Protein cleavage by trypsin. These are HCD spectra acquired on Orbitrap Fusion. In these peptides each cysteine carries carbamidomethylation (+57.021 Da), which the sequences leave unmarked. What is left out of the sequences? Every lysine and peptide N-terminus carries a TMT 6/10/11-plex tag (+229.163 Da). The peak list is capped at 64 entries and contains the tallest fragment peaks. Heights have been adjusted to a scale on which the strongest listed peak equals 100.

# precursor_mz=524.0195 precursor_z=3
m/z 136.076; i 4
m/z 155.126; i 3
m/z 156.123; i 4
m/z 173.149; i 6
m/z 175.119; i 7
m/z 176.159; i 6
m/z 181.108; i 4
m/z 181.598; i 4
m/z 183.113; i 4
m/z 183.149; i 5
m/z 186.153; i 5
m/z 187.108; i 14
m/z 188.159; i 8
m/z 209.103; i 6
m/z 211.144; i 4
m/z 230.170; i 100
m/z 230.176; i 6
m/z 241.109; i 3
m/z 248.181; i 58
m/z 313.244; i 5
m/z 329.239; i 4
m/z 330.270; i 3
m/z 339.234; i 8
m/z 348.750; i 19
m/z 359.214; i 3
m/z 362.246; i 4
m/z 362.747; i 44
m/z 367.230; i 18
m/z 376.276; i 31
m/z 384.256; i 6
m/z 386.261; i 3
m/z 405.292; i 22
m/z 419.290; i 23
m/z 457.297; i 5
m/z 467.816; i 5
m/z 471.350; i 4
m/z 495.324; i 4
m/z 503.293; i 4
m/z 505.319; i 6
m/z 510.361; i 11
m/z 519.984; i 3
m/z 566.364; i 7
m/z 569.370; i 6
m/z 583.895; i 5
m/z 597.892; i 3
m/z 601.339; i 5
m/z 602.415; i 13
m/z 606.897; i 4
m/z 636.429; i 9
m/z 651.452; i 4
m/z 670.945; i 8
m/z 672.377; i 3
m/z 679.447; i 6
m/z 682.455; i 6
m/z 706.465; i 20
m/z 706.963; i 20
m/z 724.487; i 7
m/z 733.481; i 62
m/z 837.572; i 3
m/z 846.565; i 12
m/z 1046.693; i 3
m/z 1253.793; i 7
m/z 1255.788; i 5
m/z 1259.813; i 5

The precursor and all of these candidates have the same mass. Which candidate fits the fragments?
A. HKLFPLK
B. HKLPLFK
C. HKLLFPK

Answer: B, HKLPLFK. Matches among the b and y ions: 10 for A, 12 for B and 10 for C.

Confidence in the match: secure
Identified fragments: cleaved tag = 230.170 | a1 = 339.234 | b2++ = 362.747 | b1 = 367.230 | y1 = 376.276 | b3++ = 419.290 | b4++ = 467.816 | b6++ = 597.892 | y6++ = 602.415 | y3 = 636.429 | b2 = 724.487 | y4 = 733.481 | b3 = 837.572 | y5 = 846.565